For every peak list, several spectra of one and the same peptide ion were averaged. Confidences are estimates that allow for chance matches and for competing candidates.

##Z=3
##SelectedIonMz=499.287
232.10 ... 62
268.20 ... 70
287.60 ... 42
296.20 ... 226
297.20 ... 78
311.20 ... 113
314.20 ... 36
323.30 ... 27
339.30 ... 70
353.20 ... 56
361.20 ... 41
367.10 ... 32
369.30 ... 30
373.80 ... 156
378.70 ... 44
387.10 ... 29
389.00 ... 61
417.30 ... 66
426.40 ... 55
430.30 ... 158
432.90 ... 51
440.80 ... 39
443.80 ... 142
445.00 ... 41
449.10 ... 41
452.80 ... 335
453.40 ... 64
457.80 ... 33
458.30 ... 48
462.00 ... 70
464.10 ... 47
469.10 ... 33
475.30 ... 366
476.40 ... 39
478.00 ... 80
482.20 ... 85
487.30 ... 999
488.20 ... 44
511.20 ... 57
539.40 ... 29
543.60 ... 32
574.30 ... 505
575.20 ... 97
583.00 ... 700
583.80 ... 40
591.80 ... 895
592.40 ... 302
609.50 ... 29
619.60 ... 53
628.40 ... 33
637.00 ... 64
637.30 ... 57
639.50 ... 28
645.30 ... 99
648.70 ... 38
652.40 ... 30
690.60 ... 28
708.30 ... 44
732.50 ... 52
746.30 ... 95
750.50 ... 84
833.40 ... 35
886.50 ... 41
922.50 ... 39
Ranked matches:
- EAIPLLLTAVNEGR (prob. 99%)
Chemical formula: C66H114N18O21; Backbone bonds with an ion: 8 of 13; From protein: Multifunctional protein ura1 (ura1, Q09794); Residues whose order the peaks leave open: E1-I3, P4-L6, G13-R14
Fragment assignments:
232.10,y2
296.20,b3-H2O
314.20,b3
361.20,y3
373.80,y7^2
430.30,y8^2
452.80,b9-H2O^2
475.30,y4
476.40,y4 isotope
478.00,y9-H2O^2
574.30,y5
575.20,y5 isotope
583.00,y11-H2O^2
591.80,y11^2
637.30,b6
645.30,y6
746.30,y7
750.50,b7
922.50,b9

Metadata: The sample under study is from Schizosaccharomyces pombe. The fragments were produced by CID. Fragment m/z values are accurate only to about 0.5.